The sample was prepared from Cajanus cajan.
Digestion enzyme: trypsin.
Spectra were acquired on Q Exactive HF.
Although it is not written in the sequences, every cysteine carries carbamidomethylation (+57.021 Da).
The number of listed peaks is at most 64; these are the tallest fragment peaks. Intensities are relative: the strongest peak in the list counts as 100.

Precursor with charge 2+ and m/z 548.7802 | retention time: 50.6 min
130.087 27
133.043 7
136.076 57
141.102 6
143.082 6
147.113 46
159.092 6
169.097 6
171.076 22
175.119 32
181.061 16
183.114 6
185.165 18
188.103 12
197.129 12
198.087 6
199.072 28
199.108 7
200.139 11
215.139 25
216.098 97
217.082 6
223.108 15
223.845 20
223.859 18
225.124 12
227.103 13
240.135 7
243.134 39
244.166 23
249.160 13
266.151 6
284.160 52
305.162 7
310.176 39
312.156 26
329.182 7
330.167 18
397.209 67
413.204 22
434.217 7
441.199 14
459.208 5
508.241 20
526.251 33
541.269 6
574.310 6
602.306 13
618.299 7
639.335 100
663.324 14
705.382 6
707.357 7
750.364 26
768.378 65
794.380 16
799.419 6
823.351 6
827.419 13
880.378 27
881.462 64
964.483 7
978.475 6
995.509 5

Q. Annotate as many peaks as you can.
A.
mz,ion
147.113,y1
310.176,y2
397.209,y3
526.251,y4
639.335,y5
768.378,y6
881.462,y7
995.509,y8
216.098,b2
329.182,b3
130.087,y1-NH3
508.241,y4-H2O
750.364,y6-H2O
978.475,y8-NH3
198.087,b2-H2O
199.072,b2-NH3
312.156,b3-NH3
441.199,b4-NH3
188.103,a2
215.139,internal LE-CO
217.082,internal ES
225.124,internal LE-H2O
243.134,internal LE
330.167,internal LES
459.208,internal ELES
136.076,imm Y

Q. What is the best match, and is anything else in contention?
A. TNLELESYK
Assignment confidence: firm
Lower-ranked matches: none

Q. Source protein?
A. 26S protease regulatory subunit 6A isogeny (KK1_010447, A0A151TW13), residues 46 to 54; the same sequence is also encoded elsewhere (other genes: 1).

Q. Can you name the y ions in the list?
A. y1, y2, y3, y4, y5, y6, y7 and y8.

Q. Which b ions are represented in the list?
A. b2 and b3.

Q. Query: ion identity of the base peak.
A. The annotation at m/z 639.335 is y5, which stands for the last 5 residues (LESYK), charge 1+.